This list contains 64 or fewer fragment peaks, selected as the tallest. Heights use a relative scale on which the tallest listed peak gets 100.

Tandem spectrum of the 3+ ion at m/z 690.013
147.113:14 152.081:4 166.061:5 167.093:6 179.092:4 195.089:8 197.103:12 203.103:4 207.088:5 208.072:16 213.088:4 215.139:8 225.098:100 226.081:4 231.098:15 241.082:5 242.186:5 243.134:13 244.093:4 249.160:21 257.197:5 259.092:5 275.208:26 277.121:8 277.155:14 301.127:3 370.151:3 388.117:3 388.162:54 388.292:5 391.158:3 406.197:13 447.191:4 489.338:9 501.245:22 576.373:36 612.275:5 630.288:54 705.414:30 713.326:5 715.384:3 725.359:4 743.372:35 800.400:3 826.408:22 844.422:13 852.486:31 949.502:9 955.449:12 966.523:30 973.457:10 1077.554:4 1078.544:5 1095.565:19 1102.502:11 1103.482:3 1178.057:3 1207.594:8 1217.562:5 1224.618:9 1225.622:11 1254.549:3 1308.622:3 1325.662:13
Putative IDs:
1. SHYIELTEENFESTIKK (high)
Formula: C92H142N22O32; Monoisotopic mass: 2067.0161 Da; Protein: Thioredoxin (trxA, P66928); Location: 2-18; Species: Helicobacter pylori; Order not shown by the fragments: S1-H2
Peak assignments:
147.113 14 y1
152.081 4 unassigned
166.061 5 unassigned
167.093 6 unassigned
179.092 4 unassigned
195.089 8 unassigned
197.103 12 a2
203.103 4 internal-TE-CO
207.088 5 b2-H2O
208.072 16 unassigned
213.088 4 internal-TE-H2O
215.139 8 internal-LT
225.098 100 b2
226.081 4 internal-EN-H2O
231.098 15 internal-TE
241.082 5 internal-EE-H2O
242.186 5 internal-IK
243.134 13 internal-IE
244.093 4 internal-EN
249.160 21 internal-YI-CO
257.197 5 y2-H2O
259.092 5 internal-EE
275.208 26 y2
277.121 8 unassigned
277.155 14 internal-YI
301.127 3 internal-HY
370.151 3 b3-H2O
388.117 3 unassigned
388.162 54 b3
388.292 5 y3
391.158 3 internal-ENF
406.197 13 internal-YIE
447.191 4 unassigned
489.338 9 y4
501.245 22 b4
576.373 36 y5
612.275 5 b5-H2O
630.288 54 b5
705.414 30 y6
713.326 5 unassigned
715.384 3 unassigned
725.359 4 b6-H2O
743.372 35 b6
800.400 3 unassigned
826.408 22 b7-H2O
844.422 13 b7
852.486 31 y7
949.502 9 y8-NH3
955.449 12 b8-H2O
966.523 30 y8
973.457 10 b8
1077.554 4 y9-H2O
1078.544 5 y9-NH3
1095.565 19 y9
1102.502 11 b9
1103.482 3 unassigned
1178.057 3 unassigned
1207.594 8 y10-NH3
1217.562 5 unassigned
1224.618 9 y10
1225.622 11 y10 M+1
1254.549 3 unassigned
1308.622 3 y11-NH3
1325.662 13 y11

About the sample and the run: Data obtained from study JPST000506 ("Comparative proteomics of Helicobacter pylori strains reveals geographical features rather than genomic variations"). Protein cleavage by trypsin.